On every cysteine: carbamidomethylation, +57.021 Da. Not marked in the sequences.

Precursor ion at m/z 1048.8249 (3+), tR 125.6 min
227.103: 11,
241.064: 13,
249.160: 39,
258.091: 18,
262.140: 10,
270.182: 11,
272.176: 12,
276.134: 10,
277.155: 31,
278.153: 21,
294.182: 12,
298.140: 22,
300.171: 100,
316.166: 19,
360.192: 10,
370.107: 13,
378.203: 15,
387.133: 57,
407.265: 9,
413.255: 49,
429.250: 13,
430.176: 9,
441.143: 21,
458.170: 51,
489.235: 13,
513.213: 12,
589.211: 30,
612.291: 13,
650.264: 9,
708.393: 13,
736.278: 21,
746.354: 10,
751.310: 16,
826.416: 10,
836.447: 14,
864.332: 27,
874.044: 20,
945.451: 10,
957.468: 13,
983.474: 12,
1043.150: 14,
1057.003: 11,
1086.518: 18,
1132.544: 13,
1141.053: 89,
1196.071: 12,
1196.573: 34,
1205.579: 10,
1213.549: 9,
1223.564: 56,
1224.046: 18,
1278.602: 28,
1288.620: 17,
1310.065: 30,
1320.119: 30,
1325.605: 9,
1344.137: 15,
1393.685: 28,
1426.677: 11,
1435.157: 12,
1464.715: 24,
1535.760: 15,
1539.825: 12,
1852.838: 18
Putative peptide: CPEAMFQPAFLGMEAAGIHETTYNSIMK
Certainty: high, 90%
Modified residues: only the fixed ones
Chemical formula: C138H210N34O42S4
Monoisotopic mass: 3143.4225 Da
Mass error: +9.7 ppm
Bond coverage: 16 of 27
Observed mass: 3143.453 Da
Marked peaks: PE internal (227.10), b(2) (258.09), FQ internal (276.13), y(2) (278.15), PEA internal (298.14), PAF internal (316.17), b(3) (387.13), PAFL internal (429.25), a(4) (430.18), b(4) (458.17), b(5) (589.21), y(10)^2+ (612.29), b(6) (736.28), b(7) (864.33), y(8) (957.47), y(18)^2+ (983.47), prec-17^3+ (1043.15), y(19)^2+ (1057.00), y(9) (1086.52), y(21)-17^2+ (1132.54), y(21)^2+ (1141.05), y(22)-18^2+ (1196.07), y(22)-17^2+ (1196.57), y(10) (1223.56), y(23)^2+ (1278.60), y(24)^2+ (1344.14), y(12) (1393.69), y(26)-18^2+ (1435.16), y(13) (1464.72), y(14) (1535.76), y(17) (1852.84)

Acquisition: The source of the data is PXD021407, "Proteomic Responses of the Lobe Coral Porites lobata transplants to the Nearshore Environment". In terms of species, the sample is from Porites lobata. Conditions of this sample: material: coral fragment; extract: host S9 post-mitochondrial protein fraction, tryptic digest. Digest: trypsin. Recorded with HCD fragmentation (instrument: Q Exactive).